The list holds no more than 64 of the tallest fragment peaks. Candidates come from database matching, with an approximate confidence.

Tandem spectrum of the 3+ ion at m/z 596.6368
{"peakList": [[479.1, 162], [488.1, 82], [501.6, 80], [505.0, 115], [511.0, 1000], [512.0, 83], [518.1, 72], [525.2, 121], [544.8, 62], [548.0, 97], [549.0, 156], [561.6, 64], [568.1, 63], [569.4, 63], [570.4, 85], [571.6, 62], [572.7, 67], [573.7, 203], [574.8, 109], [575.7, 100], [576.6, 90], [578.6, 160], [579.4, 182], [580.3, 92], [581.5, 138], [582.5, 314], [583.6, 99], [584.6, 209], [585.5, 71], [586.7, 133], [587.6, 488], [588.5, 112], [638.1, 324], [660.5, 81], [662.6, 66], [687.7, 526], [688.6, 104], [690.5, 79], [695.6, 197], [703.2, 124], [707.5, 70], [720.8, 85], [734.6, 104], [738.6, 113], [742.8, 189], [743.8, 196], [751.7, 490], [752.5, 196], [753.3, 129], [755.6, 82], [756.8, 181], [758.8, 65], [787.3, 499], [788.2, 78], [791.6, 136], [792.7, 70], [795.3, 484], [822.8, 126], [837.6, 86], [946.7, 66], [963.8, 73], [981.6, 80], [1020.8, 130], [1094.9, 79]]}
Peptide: SGAAQVEGGVHGLVSYEK
P(correct): 0.99
Mods: none | Formula: C77H122N22O27 | Monoisotopic mass: 1786.8850 Da | Error: +2.0 ppm | Bonds covered: 10 of 17 | From protein: IMP dehydrogenase/GMP reductase domain-containing protein (SELMODRAFT_165452, D8QUP9) | Protein's organism: Selaginella moellendorffii | Order taken from the database: S1-G2, E7-G8, G9-H11, V14-Y16, E17-K18
Fragment assignments:
y6	738.6
y7	795.3
y10++	544.8
y12++	638.1
y13++	687.7
y14++	751.7
y15++	787.3
y16++	822.8
b13++	582.5
b16++	756.8

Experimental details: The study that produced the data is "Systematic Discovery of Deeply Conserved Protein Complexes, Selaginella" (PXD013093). Species of origin: Selaginella moellendorffii. The sample: run type: fraction series; material: green tissue; extract: native protein extract, size exclusion chromatography; fraction: SEC fraction 23. Protease: trypsin. Instrument: Orbitrap Fusion Lumos. Expect fragment mass errors of up to 0.5 m/z.